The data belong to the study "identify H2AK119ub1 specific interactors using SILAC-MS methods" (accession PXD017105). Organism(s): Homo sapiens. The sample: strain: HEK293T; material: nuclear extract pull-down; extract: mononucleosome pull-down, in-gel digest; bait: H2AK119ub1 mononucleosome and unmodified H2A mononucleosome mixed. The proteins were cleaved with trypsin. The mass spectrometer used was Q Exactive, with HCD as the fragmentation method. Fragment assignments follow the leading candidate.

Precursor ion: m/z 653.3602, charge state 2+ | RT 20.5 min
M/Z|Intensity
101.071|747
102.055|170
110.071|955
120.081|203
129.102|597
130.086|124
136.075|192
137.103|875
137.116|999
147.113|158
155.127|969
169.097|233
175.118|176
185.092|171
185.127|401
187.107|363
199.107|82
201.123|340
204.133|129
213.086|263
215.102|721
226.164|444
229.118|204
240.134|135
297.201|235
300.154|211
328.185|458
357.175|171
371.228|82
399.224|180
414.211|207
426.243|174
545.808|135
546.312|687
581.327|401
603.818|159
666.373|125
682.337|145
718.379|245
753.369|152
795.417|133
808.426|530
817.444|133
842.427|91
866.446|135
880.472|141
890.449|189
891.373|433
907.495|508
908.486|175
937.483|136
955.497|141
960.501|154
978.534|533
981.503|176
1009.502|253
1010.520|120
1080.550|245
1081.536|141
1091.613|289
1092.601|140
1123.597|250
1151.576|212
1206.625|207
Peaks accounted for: [(155.127, "y1"), (226.164, "y2"), (297.201, "y3"), (426.243, "y4"), (808.426, "y7"), (907.495, "y8"), (978.534, "y9"), (1091.613, "y10"), (546.312, "y10++"), (603.818, "y11++"), (215.102, "b2"), (328.185, "b3"), (399.224, "b4"), (880.472, "b8"), (1080.550, "b10"), (1151.576, "b11"), (137.116, "y1-H2O"), (581.327, "b6-H2O"), (187.107, "a2"), (371.228, "a4"), (1123.597, "a11"), (185.127, "int(LA)"), (201.123, "int(VT)"), (229.118, "int(DL)"), (300.154, "int(DLA)"), (102.055, "imm E")]
Peptide: VDLAVTR(+10)DEAAK(+8), probability 0.99
Chemical formula: C42[13C]12H94N10[15N]6O20
Cleavages seen: 9 of 11
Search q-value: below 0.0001
Protein match: RNA-binding protein 28 (RBM28, Q9NW13)
Position in protein: 414-425
Taxon: Homo sapiens
Measured neutral mass: 1304.706 Da
Order not shown by the fragments: T6-D8